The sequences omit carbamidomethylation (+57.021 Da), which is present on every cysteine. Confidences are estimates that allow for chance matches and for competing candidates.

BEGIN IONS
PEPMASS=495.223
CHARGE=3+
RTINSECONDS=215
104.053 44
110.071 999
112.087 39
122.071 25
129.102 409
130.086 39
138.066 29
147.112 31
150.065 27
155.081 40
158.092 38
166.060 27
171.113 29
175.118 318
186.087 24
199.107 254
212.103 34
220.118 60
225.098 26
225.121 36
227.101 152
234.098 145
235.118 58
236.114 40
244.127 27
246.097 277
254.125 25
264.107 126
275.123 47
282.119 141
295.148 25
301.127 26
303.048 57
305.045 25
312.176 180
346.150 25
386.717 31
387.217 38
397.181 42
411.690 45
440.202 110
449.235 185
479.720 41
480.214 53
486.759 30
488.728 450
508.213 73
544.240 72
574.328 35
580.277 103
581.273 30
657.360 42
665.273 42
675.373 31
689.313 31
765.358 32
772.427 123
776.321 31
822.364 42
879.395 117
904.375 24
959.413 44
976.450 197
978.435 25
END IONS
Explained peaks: 175.12 -> y1 +R, 312.18 -> y2 +H, 449.24 -> y3 +H, 225.12 -> y3²⁺, 580.28 -> y4 +M, 765.36 -> y6 +GQ, 411.69 -> y7²⁺ +G, 879.40 -> y8 +G, 440.20 -> y8²⁺, 976.45 -> y9 +P, 488.73 -> y9²⁺, 282.12 -> b3 +GSH, 508.21 -> b5 +PE, 776.32 -> b9, 158.09 -> y1-NH3, 295.15 -> y2-NH3, 480.21 -> y9-NH3²⁺, 544.24 -> y10-H2O²⁺, 264.11 -> b3-H2O, 254.13 -> a3, 155.08 -> int PG, 186.09 -> int GQ, 199.11 -> int PE-CO, 212.10 -> int PGG, 225.10 -> int SH, 227.10 -> int PE, 235.12 -> int HP, 275.12 -> int HH, 397.18 -> int PGGGQ, 104.05 -> imm. M, 110.07 -> imm. H, 112.09 -> imm. R-NH3
Peptide matches:
1. GSHPEPGGGQMHHR, probability 0.99
Mods: none
Molecular formula: C60H90N24O19S
Theoretical neutral mass: 1482.6535 Da
Share of listed intensity explained: 68%
Taxon: Nitrospira moscoviensis
Observed mass: 1482.647 Da
Order not shown by the fragments: G1-H3, P4-E5

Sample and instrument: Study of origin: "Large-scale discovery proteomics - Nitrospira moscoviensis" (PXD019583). Derived from Nitrospira moscoviensis. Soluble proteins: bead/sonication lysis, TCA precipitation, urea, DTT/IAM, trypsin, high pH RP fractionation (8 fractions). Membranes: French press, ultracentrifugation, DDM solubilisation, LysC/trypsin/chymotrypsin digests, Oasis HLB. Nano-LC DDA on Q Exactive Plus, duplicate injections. Digestion of the proteins employed trypsin.